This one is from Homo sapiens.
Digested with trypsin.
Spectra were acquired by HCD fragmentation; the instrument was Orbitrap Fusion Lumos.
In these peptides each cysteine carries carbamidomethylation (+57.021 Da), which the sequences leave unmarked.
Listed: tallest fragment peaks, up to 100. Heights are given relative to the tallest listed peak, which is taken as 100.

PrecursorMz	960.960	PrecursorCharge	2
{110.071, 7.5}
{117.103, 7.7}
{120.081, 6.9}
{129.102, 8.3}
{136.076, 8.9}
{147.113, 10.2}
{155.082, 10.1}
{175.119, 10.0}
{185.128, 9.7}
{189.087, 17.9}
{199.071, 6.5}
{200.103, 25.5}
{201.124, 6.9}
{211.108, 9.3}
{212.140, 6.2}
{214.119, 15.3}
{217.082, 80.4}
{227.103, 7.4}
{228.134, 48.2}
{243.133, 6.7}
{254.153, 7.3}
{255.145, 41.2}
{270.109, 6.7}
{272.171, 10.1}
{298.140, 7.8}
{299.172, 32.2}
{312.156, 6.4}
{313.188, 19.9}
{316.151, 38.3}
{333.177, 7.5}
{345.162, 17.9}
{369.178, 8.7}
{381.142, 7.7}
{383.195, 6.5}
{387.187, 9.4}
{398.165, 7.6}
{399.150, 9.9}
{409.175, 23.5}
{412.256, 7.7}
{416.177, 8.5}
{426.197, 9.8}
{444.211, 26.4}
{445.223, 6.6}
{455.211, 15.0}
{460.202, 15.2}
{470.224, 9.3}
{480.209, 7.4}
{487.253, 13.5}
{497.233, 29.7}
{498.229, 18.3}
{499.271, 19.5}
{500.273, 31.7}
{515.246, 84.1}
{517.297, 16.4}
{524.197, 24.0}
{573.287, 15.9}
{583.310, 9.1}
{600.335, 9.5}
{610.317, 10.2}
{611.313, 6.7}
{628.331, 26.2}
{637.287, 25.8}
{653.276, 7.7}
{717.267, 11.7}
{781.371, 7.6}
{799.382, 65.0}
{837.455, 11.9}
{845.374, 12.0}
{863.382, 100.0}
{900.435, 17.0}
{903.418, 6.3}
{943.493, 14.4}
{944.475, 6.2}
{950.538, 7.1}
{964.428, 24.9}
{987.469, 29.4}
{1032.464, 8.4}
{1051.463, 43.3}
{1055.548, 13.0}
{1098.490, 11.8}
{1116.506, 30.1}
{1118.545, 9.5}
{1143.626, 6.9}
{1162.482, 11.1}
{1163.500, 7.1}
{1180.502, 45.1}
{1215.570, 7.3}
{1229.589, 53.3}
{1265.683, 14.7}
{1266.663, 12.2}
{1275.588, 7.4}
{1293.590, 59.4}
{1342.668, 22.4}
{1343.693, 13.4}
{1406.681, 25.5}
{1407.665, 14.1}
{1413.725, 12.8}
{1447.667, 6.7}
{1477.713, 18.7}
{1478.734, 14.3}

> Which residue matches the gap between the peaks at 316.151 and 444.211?
The spacing of 128.060 matches glutamine (Q), whose residue mass is 128.059.

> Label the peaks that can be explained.
129.102: y1-H2O, 147.113: y1, 185.128: int(AI), 189.087: a2, 199.071: b2-H2O, 200.103: int(QA), 217.082: b2, 227.103: int(PE), 228.134: int(VQ), 243.133: int(IE), 298.140: b3-H2O, 299.172: int(VQA), 313.188: int(QAI), 316.151: b3, 409.175: y3, 412.256: int(VQAI), 426.197: b4-H2O, 444.211: b4, 455.211: int(PELD), 460.202: y4-CH4SO, 487.253: a5, 497.233: b5-H2O, 515.246: b5, 524.197: y4, 573.287: y5-CH4SO, 600.335: a6, 610.317: b6-H2O, 628.331: b6, 637.287: y5, 799.382: y7-CH4SO, 845.374: y7-H2O, 863.382: y7, 900.435: y8-CH4SO, 964.428: y8, 987.469: y9-CH4SO, 1051.463: y9, 1116.506: y10-CH4SO, 1180.502: y10, 1229.589: y11-CH4SO, 1275.588: y11-H2O, 1293.590: y11, 1342.668: y12-CH4SO, 1406.681: y12, 1477.713: y13

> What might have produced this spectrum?
SEVQAIIESTPELDM(+15.99)DK (near certain)

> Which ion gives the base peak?
Ion: y7. m/z: 863.382. Corresponds to the last 7 residues (PELDMDK), charge 1+.

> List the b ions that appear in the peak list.
b2, b3, b4, b5 and b6.